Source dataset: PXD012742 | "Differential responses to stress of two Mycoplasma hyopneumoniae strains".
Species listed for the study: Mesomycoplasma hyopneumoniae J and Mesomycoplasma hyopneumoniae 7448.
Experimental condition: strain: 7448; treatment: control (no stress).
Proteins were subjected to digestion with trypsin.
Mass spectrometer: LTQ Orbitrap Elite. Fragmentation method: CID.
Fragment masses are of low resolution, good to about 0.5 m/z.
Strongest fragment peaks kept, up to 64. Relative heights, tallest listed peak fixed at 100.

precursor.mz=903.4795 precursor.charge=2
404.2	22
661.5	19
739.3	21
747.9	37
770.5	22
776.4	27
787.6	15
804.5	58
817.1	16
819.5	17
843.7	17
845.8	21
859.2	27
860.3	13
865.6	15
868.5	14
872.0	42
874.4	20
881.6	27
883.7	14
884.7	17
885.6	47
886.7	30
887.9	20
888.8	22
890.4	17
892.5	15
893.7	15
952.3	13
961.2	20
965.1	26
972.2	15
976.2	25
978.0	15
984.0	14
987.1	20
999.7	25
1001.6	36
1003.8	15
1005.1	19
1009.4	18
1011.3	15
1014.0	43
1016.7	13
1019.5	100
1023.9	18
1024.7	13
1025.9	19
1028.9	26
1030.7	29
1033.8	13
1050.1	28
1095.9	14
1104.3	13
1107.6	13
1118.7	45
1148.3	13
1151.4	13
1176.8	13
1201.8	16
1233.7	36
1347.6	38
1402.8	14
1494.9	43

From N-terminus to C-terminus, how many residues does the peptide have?
Its length is 17 residues.

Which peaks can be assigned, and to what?
404.2 y4, 661.5 y7, 776.4 y8, 1019.5 y10, 1118.7 y11, 1233.7 y12, 1347.6 y13, 1494.9 y14, 747.9 y14^2, 804.5 y15^2, 787.6 b7, 1030.7 b9, 1402.8 b13, 770.5 b7-NH3

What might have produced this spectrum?
VVIFNDVNEDSGISAVK (confident)

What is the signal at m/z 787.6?
The signal at m/z 787.6 is annotated b7: the first 7 residues (VVIFNDV), charge 1+.

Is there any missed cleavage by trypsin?
No missed sites.

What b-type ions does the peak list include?
b7, b9 and b13.

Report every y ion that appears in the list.
y4, y7, y8, y10, y11, y12, y13, y14 and y15.